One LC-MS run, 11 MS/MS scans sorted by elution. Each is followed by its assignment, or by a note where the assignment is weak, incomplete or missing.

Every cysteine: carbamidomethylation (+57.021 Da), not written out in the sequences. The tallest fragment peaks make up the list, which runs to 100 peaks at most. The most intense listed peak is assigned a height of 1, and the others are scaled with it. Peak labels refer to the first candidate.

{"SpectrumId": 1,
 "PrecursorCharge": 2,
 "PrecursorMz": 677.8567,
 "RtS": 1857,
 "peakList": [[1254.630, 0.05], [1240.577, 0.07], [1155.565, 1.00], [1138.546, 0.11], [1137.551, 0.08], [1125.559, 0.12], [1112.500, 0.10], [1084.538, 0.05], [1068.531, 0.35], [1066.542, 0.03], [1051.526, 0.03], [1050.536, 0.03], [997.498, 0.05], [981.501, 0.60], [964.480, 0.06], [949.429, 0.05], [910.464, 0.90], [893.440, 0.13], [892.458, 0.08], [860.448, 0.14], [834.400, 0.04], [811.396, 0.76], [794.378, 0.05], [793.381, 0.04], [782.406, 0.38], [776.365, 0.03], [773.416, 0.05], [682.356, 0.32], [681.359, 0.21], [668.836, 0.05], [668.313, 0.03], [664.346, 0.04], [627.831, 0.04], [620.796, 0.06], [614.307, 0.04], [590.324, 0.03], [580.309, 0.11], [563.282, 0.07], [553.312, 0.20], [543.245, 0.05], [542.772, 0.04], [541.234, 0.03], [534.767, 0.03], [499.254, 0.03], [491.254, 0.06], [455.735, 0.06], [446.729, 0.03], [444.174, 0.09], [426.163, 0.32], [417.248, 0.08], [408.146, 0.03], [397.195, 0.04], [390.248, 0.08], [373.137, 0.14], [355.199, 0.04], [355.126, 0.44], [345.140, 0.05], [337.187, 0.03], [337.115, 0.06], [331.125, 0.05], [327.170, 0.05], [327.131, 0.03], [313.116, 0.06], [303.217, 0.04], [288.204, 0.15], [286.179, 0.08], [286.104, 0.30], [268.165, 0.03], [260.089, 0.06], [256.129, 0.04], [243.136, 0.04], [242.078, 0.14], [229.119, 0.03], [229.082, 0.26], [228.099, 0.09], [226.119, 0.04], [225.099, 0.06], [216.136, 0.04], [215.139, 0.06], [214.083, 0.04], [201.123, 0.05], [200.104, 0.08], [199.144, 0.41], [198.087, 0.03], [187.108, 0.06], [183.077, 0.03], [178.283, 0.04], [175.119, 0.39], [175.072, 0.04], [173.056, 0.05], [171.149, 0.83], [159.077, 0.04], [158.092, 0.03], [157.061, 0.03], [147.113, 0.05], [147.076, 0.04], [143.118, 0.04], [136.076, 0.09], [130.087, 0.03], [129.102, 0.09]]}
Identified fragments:
y1 +R: 175.119
y2 +L: 288.204
y3 +E: 417.248
y4 +Y: 580.309
y7 +KDS: 910.464
y7^2: 455.735
y8 +S: 997.498
y8^2: 499.254
y9 +S: 1084.538
y9^2: 542.772
y10 +A: 1155.565
y11 +V: 1254.630
y11^2: 627.831
b2 +VV: 199.144
y1-NH3: 158.092
y4-NH3: 563.282
y7-H2O: 892.458
y7-NH3: 893.440
y7-H2O^2: 446.729
y10-H2O: 1137.551
y10-NH3: 1138.546
a2: 171.149
precursor-NH3^2: 668.836
imm. Y: 136.076
Candidate sequences:
- VVASSKDSYELR at M+1 - firm, 99%

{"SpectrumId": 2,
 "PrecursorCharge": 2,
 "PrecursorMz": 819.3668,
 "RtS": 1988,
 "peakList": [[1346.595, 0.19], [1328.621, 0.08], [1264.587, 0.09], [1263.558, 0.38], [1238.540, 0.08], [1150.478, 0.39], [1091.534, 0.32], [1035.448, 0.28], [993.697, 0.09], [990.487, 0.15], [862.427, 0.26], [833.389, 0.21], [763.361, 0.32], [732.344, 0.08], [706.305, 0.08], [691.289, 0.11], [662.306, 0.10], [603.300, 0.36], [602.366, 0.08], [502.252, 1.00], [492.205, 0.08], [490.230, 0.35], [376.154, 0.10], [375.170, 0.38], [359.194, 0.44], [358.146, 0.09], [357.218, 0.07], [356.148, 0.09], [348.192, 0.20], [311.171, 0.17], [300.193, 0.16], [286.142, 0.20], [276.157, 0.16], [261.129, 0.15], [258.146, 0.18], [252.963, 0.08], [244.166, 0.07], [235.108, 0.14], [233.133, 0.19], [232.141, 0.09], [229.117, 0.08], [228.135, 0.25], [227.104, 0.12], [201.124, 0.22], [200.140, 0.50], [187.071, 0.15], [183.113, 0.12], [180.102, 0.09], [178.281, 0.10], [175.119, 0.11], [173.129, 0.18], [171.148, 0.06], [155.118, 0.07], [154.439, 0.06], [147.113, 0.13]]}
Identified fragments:
y1 +K: 147.113
y2 +E: 276.157
y4 +PE: 502.252
y5 +T: 603.300
y7 +SE[+14.0157]: 833.389
y10 +DSD: 1150.478
y11 +L: 1263.558
b2 +NL: 228.135
b3 +M[+15.9949]: 375.170
y2-H2O: 258.146
y12-CH4SO: 1346.595
b3-CH4SO: 311.171
b3-NH3: 358.146
a2: 200.140
int(LD-CO): 201.124
int(PE): 227.104
int(LD): 229.117
int(LM[+15.9949]-CO): 233.133
int(LM[+15.9949]): 261.129
int(PEE): 356.148
int(M[+15.9949]LD): 376.154
Candidate sequences:
- NLM[+15.9949]LDSDSE[+14.0157]TPEEK - tentative, 60%
- NLM[+15.9949]LDSD[+14.0157]SETPEEK - speculative, 20%

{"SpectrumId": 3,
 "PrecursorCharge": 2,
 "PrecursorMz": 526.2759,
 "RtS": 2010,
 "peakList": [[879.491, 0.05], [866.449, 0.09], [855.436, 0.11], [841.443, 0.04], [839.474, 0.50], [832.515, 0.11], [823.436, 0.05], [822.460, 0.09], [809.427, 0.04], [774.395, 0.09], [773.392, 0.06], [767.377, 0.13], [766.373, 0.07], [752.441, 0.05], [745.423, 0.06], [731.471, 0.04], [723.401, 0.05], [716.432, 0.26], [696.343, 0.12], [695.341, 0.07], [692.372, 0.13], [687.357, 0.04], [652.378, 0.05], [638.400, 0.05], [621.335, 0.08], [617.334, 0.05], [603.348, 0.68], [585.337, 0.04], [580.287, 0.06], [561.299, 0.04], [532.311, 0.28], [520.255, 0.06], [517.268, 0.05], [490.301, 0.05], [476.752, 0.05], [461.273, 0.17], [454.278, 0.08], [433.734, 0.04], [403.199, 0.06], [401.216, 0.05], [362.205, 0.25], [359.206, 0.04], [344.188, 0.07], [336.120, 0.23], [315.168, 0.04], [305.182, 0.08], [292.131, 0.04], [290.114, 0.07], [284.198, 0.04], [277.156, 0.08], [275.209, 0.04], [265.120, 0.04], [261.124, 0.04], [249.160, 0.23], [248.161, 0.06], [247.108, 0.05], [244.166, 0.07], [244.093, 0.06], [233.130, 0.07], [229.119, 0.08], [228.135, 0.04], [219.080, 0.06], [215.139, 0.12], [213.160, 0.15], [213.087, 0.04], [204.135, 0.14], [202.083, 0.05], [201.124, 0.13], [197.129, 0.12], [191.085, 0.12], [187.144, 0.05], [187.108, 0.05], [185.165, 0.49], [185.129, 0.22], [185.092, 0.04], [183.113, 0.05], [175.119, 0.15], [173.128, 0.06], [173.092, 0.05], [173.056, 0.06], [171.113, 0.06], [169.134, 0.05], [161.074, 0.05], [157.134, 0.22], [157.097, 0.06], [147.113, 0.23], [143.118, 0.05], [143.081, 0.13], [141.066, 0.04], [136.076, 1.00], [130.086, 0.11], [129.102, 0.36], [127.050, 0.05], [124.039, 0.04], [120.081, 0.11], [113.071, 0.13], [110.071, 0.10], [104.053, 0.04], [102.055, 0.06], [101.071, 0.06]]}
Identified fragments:
y1 +K: 147.113
y2 +G: 204.135
y3 +T: 305.182
y4 +G: 362.205
y5 +V: 461.273
y6 +A: 532.311
y7 +A: 603.348
y8 +L: 716.432
y9 +Y: 879.491
b2 +GN[+0.9840]: 173.056
b3 +Y: 336.120
y1-H2O: 129.102
y1-NH3: 130.086
y2-NH3: 187.108
y7-H2O: 585.337
precursor-H2O^2: 517.268
int(AVG): 228.135
int(VGTG): 315.168
imm. Y: 136.076
Candidate sequences:
- GN[+0.9840]YLAAVGTGK - firm, 98%

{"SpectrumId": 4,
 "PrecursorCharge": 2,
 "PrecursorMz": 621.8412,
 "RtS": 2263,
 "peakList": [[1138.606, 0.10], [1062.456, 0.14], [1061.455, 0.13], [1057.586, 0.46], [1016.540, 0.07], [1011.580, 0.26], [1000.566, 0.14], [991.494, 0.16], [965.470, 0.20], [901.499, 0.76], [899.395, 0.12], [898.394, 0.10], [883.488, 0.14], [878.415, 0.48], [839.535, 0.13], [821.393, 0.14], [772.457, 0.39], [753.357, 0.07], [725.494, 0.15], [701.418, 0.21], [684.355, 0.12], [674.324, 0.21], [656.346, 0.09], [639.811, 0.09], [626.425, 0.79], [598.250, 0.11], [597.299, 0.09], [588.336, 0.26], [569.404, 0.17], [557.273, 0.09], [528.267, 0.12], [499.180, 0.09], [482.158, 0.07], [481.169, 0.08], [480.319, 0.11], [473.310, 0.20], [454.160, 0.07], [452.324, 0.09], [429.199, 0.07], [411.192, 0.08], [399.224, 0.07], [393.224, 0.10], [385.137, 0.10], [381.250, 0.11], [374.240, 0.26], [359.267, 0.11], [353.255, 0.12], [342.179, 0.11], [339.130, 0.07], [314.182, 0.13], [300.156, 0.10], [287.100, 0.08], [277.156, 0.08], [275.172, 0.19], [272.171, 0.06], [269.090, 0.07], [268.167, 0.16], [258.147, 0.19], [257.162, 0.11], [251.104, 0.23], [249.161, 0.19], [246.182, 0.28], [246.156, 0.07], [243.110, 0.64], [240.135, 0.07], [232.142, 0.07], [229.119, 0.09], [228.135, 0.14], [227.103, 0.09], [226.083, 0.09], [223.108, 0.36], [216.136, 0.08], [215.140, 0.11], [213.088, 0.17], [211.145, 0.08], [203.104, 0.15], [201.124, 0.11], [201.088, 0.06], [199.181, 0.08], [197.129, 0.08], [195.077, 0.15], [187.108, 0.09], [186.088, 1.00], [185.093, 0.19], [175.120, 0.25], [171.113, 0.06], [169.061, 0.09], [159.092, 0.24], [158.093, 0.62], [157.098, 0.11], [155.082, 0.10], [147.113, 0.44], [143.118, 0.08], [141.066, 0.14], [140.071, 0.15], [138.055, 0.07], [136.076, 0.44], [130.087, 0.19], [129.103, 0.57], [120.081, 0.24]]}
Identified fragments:
y1 +K: 147.113
y3 +VL: 359.267
y5 +PL: 569.404
y6 +G: 626.425
y7 +V: 725.494
y8 +N: 839.535
y10 +GD: 1011.580
y1-H2O: 129.103
y1-NH3: 130.087
b2-H2O: 213.088
b4-H2O: 385.137
b5-H2O: 499.180
b6-H2O: 598.250
a2: 203.104
Candidate sequences:
- ETGDNVGPLVLK at M+1 - firm, 98%

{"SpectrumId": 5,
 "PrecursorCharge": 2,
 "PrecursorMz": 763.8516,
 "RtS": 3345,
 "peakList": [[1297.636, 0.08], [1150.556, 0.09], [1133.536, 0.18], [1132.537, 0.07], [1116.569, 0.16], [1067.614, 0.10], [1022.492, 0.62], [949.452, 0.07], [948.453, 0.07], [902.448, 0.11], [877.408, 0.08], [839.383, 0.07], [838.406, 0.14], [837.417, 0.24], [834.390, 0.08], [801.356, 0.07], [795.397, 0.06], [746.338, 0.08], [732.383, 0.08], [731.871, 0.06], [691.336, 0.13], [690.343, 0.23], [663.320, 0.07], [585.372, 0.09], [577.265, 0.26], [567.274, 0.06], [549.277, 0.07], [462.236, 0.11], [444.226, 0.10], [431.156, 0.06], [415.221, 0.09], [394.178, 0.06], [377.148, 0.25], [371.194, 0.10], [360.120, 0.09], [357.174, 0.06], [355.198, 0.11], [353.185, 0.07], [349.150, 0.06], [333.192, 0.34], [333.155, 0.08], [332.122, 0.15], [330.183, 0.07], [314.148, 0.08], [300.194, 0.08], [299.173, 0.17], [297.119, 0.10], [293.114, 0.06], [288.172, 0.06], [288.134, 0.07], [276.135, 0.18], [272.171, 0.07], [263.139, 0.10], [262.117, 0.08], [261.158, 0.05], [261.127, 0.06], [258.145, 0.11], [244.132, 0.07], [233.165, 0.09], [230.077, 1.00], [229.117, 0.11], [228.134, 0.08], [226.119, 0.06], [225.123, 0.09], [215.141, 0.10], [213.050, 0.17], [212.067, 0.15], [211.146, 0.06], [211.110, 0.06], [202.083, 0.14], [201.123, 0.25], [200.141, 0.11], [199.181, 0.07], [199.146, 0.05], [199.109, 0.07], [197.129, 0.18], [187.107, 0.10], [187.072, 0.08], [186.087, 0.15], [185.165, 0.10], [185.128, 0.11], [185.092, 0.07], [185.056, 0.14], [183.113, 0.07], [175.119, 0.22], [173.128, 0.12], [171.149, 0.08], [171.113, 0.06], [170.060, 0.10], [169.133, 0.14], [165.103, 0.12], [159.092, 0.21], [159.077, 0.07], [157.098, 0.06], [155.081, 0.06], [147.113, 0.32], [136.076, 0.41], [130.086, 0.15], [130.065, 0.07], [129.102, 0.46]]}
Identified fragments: none
Candidate sequences: unidentified

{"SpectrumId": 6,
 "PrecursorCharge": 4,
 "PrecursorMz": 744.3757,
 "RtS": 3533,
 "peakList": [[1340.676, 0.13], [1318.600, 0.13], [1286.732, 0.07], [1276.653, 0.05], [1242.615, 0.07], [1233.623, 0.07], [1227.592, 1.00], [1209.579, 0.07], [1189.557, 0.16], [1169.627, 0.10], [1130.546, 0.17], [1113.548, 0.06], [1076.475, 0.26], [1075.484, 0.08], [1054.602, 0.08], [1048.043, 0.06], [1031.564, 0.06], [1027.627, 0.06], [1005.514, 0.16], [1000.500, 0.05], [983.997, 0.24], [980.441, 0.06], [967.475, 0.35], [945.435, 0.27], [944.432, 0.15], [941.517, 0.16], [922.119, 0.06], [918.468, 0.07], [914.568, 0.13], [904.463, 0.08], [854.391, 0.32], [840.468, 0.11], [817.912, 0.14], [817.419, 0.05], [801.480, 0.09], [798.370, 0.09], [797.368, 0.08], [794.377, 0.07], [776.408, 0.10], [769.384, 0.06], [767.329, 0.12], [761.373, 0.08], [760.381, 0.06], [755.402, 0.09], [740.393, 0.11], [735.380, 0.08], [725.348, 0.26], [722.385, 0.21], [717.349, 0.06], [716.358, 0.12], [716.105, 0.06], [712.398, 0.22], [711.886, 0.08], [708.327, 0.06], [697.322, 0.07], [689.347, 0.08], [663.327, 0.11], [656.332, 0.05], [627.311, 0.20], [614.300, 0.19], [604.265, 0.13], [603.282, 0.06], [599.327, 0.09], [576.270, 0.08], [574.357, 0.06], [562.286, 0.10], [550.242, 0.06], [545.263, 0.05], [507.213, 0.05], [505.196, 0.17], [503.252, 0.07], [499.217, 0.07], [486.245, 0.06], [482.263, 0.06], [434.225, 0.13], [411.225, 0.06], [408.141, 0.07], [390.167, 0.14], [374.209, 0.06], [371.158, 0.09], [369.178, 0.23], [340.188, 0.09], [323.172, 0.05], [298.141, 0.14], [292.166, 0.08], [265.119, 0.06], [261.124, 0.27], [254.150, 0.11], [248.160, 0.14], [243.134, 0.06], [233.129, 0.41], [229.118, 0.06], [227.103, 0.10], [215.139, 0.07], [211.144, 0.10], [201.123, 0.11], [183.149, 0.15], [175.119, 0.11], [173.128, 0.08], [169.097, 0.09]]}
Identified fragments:
y2 +TK: 248.160
y4 +GE: 434.225
y5 +Q: 562.286
y6 +Y: 725.348
y7 +E: 854.391
y8 +I: 967.475
y9 +Y: 1130.546
y10 +P: 1227.592
y10^2: 614.300
y11 +L: 1340.676
y17^2: 983.997
y17^3: 656.332
y18^2 +K: 1048.043
y23^3: 922.119
y24^4 +P: 716.105
b2 +IP: 211.144
b3 +Y: 374.209
b4 +E: 503.252
b6 +N[+0.9840]V: 717.349
b14^2: 817.912
y5-NH3: 545.263
y6-NH3: 708.327
y10-H2O: 1209.579
a2: 183.149
a6: 689.347
int(PGTD): 371.158
int(PYE): 390.167
int(YEN[+0.9840]): 408.141
int(PGTDQ): 499.217
int(PYEN[+0.9840]): 505.196
int(YEN[+0.9840]V): 507.213
int(PYEN[+0.9840]V): 604.265
int(PGTDQK): 627.311
int(PYEN[+0.9840]VY): 767.329
int(PYIEYQ): 794.377
y24^4+i: 716.358
Candidate sequences:
- IPYEN[+0.9840]VYKPGTDQKLPYIEYQGETK - fair, 80%
- IPYENVYKPGTDQKLPYIEYQGETK at M+1 - speculative, 15%

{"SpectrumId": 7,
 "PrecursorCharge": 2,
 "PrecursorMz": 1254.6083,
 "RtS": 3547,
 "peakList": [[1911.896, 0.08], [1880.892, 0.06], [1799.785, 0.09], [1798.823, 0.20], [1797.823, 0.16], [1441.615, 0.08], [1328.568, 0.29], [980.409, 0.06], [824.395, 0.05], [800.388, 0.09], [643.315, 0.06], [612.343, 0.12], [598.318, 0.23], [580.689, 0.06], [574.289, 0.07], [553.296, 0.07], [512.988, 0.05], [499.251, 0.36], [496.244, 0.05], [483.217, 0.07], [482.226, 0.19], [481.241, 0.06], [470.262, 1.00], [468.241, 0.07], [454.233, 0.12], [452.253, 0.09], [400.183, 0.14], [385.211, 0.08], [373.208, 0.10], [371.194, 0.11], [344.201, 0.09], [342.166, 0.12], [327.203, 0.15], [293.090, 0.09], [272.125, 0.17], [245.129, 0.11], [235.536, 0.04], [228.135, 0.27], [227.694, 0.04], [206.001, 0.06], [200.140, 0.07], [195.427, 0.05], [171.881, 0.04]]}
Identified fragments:
y3 +PEK: 373.208
y4 +P: 470.262
y16: 1797.823
b3 +GN[+0.9840]V: 272.125
b4 +Q: 400.183
b5 +V: 499.251
b6 +V: 598.318
y4-H2O: 452.253
b5-H2O: 481.241
b5-NH3: 482.226
int(VQ-CO): 200.140
int(VQ): 228.135
int(PF): 245.129
int(VQV): 327.203
int(PFVTE): 574.289
y16+i: 1798.823
Candidate sequences:
- GN[+0.9840]VQVVLPFVTESYSSSQDPPEK - good, 85%

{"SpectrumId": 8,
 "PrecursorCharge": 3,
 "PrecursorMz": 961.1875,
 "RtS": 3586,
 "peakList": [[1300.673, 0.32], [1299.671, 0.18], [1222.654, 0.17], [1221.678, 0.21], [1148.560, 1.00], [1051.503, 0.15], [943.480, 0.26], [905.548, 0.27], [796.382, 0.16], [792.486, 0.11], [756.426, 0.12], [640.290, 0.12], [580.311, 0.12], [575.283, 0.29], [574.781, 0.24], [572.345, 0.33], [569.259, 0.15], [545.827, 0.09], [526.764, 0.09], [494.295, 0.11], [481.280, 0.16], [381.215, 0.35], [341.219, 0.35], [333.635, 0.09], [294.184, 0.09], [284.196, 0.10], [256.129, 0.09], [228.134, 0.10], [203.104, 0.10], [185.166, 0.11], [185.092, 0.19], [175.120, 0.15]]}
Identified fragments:
y6: 580.311
y8 +TD: 796.382
y11 +PSA: 1051.503
y12 +P: 1148.560
y12^2: 574.781
b12: 1221.678
int(PSA): 256.129
int(PPSATD): 569.259
y12^2+i: 575.283
Candidate sequences:
- ATNPPTSKPLTIPSITLPPSATDAFSAGK at M+1 - tentative, 60%

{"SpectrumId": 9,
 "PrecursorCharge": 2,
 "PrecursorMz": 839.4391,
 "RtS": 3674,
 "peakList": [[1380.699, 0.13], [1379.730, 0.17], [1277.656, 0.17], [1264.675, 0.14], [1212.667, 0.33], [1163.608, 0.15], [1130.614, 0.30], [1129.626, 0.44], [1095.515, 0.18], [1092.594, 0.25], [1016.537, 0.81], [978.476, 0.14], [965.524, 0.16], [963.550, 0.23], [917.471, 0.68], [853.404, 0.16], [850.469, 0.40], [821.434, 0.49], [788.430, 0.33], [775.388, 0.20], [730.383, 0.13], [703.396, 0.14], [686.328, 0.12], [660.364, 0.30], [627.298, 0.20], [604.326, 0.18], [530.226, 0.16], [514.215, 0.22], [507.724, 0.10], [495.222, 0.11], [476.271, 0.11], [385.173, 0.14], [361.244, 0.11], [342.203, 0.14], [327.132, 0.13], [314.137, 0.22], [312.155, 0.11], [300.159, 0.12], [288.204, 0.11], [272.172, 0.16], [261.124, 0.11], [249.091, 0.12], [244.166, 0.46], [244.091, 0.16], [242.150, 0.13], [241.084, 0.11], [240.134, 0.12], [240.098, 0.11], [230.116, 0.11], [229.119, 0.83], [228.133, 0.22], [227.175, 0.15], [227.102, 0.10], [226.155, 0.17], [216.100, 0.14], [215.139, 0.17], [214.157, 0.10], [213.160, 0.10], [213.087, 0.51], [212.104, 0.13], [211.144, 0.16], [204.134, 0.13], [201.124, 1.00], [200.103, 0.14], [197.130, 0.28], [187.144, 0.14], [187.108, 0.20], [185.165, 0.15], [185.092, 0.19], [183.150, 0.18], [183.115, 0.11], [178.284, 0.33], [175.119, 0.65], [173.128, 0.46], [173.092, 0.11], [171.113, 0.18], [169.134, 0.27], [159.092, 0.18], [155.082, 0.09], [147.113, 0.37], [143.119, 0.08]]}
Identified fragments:
y1 +R: 175.119
y6: 660.364
y7 +Q: 788.430
y8 +E: 917.471
y9 +V: 1016.537
y10 +I: 1129.626
b2 +DL: 229.119
b3 +A: 300.159
y11-CH4SO: 1212.667
b5-H2O: 530.226
a2: 201.124
int(IVE): 342.203
Candidate sequences:
- DLATM[+15.9949]IVEQGSILDR at M+1 - firm, 99%

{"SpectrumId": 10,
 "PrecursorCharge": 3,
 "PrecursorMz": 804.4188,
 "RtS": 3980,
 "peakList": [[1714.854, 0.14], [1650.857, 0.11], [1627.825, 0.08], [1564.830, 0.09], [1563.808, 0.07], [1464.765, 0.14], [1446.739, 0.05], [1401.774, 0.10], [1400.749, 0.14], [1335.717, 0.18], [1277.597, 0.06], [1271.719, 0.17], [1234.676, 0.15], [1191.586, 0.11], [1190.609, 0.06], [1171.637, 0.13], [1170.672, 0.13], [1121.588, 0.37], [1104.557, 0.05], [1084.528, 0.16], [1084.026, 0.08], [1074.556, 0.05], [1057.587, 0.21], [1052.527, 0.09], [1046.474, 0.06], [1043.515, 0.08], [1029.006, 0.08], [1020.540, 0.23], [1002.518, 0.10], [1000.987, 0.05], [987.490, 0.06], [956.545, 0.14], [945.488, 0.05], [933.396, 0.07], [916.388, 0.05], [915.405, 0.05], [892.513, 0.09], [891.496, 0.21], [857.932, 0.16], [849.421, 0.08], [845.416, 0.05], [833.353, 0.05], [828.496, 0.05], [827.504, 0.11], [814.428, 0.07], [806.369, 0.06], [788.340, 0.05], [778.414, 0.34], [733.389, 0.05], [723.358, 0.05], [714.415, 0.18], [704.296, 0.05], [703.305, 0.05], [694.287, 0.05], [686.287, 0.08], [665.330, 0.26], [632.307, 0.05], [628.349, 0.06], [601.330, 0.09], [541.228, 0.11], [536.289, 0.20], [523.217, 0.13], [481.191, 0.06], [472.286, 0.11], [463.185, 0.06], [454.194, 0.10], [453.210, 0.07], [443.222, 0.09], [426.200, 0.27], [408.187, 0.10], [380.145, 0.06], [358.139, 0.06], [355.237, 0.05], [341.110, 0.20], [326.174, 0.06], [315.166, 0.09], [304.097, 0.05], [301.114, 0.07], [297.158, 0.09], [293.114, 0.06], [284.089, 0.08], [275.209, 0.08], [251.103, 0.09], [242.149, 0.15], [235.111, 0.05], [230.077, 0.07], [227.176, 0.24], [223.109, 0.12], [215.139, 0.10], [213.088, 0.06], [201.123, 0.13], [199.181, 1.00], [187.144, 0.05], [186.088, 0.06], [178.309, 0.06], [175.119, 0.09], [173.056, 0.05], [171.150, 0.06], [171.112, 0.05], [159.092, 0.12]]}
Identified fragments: none
Candidate sequences: unknown

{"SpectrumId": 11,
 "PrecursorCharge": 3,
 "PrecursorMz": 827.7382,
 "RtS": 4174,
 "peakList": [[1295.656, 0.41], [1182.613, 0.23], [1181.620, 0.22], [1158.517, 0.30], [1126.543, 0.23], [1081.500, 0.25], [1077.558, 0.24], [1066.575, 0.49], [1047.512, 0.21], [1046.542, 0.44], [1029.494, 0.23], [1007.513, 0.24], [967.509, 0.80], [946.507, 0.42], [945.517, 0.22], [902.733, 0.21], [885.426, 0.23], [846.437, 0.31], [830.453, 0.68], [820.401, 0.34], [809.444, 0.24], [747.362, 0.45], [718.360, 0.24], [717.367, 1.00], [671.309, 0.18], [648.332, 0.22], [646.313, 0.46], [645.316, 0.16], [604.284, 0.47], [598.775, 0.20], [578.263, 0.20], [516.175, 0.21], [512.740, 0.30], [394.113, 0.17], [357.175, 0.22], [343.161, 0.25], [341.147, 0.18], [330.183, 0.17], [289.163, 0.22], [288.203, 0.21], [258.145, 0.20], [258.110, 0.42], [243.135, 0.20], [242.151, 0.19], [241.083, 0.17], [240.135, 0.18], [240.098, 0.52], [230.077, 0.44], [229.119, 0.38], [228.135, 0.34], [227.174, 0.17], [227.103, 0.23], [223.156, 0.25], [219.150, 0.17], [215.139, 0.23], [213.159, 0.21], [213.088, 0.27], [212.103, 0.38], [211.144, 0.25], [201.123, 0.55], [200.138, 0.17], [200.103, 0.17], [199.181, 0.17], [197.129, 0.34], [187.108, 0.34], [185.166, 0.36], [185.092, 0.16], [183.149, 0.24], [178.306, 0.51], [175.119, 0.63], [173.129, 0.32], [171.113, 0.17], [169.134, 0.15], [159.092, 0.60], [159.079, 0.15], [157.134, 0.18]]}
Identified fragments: none
Candidate sequences: not identified

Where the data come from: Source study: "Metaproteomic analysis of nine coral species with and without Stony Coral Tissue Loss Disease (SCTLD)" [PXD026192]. Metaproteomic survey of the coral holobiont in nine reef-building coral species sampled as apparently healthy colonies or colonies with Stony Coral Tissue Loss Disease (SCTLD), to find molecular traits of disease progression shared across species. The runs here cover six species. Digest: trypsin. Instrument used: Orbitrap Fusion Lumos.